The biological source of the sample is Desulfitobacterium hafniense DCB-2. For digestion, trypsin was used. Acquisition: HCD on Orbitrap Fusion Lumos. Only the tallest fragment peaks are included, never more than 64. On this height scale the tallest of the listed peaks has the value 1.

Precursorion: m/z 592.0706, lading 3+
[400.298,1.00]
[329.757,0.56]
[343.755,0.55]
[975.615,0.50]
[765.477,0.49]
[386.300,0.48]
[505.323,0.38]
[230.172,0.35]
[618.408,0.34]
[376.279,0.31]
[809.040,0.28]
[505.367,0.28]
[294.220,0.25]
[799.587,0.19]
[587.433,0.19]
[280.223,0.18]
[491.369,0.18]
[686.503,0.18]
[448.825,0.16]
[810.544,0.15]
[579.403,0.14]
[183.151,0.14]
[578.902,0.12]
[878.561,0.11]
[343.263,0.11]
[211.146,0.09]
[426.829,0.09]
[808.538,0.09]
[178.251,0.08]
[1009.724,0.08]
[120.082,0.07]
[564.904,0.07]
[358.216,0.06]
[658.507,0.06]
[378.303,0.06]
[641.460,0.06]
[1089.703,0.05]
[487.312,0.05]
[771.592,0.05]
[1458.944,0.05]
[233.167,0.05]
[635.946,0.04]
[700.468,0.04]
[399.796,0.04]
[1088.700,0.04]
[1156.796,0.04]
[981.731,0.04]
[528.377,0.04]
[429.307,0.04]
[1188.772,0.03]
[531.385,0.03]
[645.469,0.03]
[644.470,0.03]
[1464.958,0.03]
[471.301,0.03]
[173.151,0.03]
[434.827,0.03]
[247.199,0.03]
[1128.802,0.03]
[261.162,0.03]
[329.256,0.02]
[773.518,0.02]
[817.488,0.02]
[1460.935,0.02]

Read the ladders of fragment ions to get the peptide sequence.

Taking the precursor at m/z 592.0706 with its charge of 3+, we get a neutral mass of 1773.190 Da.

Series: y; read from: C-terminus; start: water plus a proton (19.018):
y1 376.279: +357.261 = K(+229.16)
y2 505.323: +129.044 = E
y3 618.408: +113.085 = L/I
y4 765.477: +147.069 = F
y5 878.561: +113.084 = L/I
y6 975.615: +97.054 = P
y7 1088.700: +113.085 = L/I
MH+ - last y ion: 685.50 = a gap that could be K(+229.16) + V, after taking off the terminal +229.16

b series, N-terminal end first, starting from the mass of a proton (1.007):
b1 587.433: +586.426 = K(+229.16) with the terminal +229.16
b2 686.503: +99.070 = V
b3 799.587: +113.084 = L/I
b5 1009.724: +210.137 = a gap that could be L/I + P
b6 1156.796: +147.072 = F
Beyond the last b ion, up to the whole peptide (MH+, less water): 599.39 = residues left unassigned

[TMT6plex]-K[TMT6plex]VLPIFLEK[TMT6plex], calculated mass 1773.174 Da, is the peptide that was matched. Note that the steps do not separate L from I.

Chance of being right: 99%
Ions assigned:
b3(2+)	400.298
b2(2+)	343.755
y6	975.615
y4	765.477
y2	505.323
whole tag	230.172
y3	618.408
y1	376.279
b5(2+)	505.367
b1(2+)	294.220
b3	799.587
b1	587.433
b2	686.503
b4(2+)	448.825
b6(2+) 13C	579.403
internal LP-CO	183.151
b6(2+)	578.902
y5	878.561
internal LP	211.146
b5	1009.724
Imm-F	120.082
internal PIF	358.216
a2	658.507
y7 13C	1089.703
y2-H2O	487.312
a3	771.592
internal IF-CO	233.167
y7	1088.700
b6	1156.796
a5	981.731
internal LPIF	471.301
a6	1128.802
internal IF	261.162